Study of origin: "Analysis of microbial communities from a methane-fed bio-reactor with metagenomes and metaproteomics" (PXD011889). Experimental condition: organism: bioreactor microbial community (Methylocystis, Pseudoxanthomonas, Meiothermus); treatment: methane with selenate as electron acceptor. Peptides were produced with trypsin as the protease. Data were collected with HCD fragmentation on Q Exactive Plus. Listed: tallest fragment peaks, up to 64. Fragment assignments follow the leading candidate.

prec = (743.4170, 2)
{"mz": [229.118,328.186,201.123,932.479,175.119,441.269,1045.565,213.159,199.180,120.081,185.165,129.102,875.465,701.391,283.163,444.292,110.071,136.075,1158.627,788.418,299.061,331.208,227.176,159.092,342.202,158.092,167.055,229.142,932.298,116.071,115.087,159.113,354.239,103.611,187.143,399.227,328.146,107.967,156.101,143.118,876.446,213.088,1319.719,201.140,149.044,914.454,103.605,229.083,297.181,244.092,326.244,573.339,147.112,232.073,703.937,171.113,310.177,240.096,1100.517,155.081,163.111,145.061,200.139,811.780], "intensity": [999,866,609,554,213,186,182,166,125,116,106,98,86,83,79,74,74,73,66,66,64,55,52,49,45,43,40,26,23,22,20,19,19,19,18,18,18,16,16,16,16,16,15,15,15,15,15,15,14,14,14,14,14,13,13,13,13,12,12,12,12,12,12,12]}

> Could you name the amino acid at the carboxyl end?
R (arginine).

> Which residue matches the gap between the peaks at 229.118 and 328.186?
Here the gap is 99.068, a match for valine (V) with its residue mass of 99.068.

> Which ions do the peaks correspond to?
{"175.119": "y_1", "331.208": "y_3", "444.292": "y_4", "573.339": "y_5", "701.391": "y_7", "788.418": "y_8", "875.465": "y_9", "932.479": "y_10", "1045.565": "y_11", "229.118": "b_2", "328.186": "b_3", "441.269": "b_4", "158.092": "y_1-NH3", "310.177": "b_3-H2O", "201.123": "a_2", "143.118": "internal IG-CO", "145.061": "internal GS", "171.113": "internal IG", "185.165": "internal IV-CO", "199.180": "internal LI-CO", "213.159": "internal IV", "227.176": "internal LI", "326.244": "internal IVL"}

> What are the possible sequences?
DIVLIGSSGAELGVR, probability 99%